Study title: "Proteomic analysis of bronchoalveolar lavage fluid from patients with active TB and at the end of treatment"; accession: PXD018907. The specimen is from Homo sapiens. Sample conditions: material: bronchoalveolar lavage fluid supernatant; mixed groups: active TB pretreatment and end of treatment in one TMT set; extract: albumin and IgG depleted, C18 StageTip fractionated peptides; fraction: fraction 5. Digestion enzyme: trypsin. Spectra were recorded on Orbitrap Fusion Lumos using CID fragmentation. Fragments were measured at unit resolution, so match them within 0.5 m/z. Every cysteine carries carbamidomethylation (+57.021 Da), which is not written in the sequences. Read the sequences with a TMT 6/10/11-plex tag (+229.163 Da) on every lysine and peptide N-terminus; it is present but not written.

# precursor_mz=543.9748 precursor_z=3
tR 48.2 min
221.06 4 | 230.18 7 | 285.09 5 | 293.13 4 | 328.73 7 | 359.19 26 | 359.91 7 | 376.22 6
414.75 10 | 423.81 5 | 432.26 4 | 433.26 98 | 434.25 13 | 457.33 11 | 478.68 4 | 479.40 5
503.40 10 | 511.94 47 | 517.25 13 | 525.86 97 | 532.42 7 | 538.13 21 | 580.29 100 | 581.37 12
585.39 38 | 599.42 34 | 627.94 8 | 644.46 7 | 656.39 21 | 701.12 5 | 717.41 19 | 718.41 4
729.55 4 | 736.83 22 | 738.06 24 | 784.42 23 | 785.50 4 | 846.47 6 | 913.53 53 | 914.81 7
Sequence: LNQAQEHFGK
ID confidence: 0.99
Close rivals: none close
Modifications: only the fixed ones
Formula: C67[13C]8H118N18[15N]2O20
Precursor error: -0.9 ppm
Backbone bonds with an ion: 9 of 9
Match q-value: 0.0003
Taxon: Homo sapiens
Order not shown by the fragments: none
Labelled peaks:
376.22  y1
433.26  y2
580.29  y3
717.41  y4
846.47  y5
423.81  y5(2+)
644.46  y9(2+)
457.33  b2
585.39  b3
656.39  b4
784.42  b5
913.53  b6
525.86  b7(2+)
599.42  b8(2+)
627.94  b9(2+)
414.75  y5-18(2+)
359.19  y4(2+) or y1-17
517.25  b7-17(2+) or b7-18(2+)
538.13  precursor-18(3+)
434.25  y2 isotope
581.37  y3 isotope
718.41  y4 isotope
785.50  b5 isotope